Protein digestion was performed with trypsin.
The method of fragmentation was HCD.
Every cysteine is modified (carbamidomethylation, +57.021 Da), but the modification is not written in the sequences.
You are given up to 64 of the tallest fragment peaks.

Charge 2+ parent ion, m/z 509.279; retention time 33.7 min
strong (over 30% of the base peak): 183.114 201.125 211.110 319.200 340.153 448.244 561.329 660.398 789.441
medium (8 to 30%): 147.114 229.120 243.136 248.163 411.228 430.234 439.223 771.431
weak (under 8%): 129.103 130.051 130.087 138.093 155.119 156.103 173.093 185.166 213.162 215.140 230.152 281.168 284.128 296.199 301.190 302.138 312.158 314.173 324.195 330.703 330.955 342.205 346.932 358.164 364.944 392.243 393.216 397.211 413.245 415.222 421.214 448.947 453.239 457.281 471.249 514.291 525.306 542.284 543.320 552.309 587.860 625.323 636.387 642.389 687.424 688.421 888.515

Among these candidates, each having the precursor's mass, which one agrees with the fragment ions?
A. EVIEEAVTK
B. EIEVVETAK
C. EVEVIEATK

The answer is C, EVEVIEATK. Series b and y, matched ions: 7 for A, 6 for B and 12 for C.

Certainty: 99%
Explained peaks:
129.103	y1-18
130.087	y1-17
147.114	y1
173.093	internal-AT
185.166	internal-VI-28
201.125	a2
211.110	b2-18
213.162	internal-VI
215.140	internal-IE-28
229.120	b2
230.152	y2-18
243.136	internal-IE
248.163	y2
281.168	y5^2
284.128	internal-EAT-18
301.190	y3-18
302.138	internal-EAT
314.173	internal-IEA
319.200	y3
324.195	internal-EVI-18
330.703	y6^2
340.153	b3-18
342.205	internal-EVI
358.164	b3
413.245	internal-VIEA
415.222	internal-IEAT
430.234	y4-18
439.223	b4-18
448.244	y4
471.249	internal-EVIE
543.320	y5-18
552.309	b5-18
561.329	y5
642.389	y6-18
660.398	y6
771.431	y7-18
789.441	y7
888.515	y8